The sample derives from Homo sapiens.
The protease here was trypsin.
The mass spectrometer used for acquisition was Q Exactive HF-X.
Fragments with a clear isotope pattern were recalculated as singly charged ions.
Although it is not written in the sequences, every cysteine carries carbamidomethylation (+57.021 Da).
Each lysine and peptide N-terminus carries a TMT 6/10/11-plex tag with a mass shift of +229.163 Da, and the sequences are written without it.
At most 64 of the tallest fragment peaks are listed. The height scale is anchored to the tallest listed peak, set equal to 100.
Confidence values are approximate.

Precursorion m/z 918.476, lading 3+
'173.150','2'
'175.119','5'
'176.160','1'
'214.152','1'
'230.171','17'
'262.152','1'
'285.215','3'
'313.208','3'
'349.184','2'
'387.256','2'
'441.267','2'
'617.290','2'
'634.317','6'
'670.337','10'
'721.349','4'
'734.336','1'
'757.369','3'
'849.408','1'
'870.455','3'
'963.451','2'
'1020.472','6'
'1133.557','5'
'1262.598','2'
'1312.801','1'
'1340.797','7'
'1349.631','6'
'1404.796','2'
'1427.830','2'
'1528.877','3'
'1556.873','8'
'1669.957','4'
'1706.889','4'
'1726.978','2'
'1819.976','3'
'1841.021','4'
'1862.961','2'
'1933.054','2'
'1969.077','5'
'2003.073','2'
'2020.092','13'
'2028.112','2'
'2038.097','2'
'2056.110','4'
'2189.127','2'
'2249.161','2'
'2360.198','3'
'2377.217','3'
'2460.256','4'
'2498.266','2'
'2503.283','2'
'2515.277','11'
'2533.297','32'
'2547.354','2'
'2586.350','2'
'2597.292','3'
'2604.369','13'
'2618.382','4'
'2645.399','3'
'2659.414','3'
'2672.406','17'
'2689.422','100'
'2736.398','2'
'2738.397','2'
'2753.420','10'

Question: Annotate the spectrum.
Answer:
* 175.119 = y1
* 262.152 = y2
* 349.184 = y3
* 634.317 = y6
* 721.349 = y7
* 849.408 = y8
* 963.451 = y9
* 1020.472 = y10
* 1133.557 = y11
* 1262.598 = y12
* 1349.631 = y13
* 1706.889 = y14
* 1819.976 = y15
* 1933.054 = y16
* 2020.092 = y17
* 2249.161 = y19
* 2377.217 = y20
* 734.336 = b4
* 1404.796 = b8
* 617.290 = y6-NH3
* 2003.073 = y17-NH3
* 2360.198 = y20-NH3
* 441.267 = b2-CH4SO
* 670.337 = b4-CH4SO
* 757.369 = b5-CH4SO
* 870.455 = b6-CH4SO
* 1340.797 = b8-CH4SO
* 1427.830 = b9-CH4SO
* 1556.873 = b10-CH4SO
* 1669.957 = b11-CH4SO
* 1726.978 = b12-CH4SO
* 1841.021 = b13-CH4SO
* 1969.077 = b14-CH4SO
* 2056.110 = b15-CH4SO
* 2753.420 = precursor
* 230.171 = cleaved tag

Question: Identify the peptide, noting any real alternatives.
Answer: M[+15.9949]QNDSILKSELGNQSPSTSSR - 99%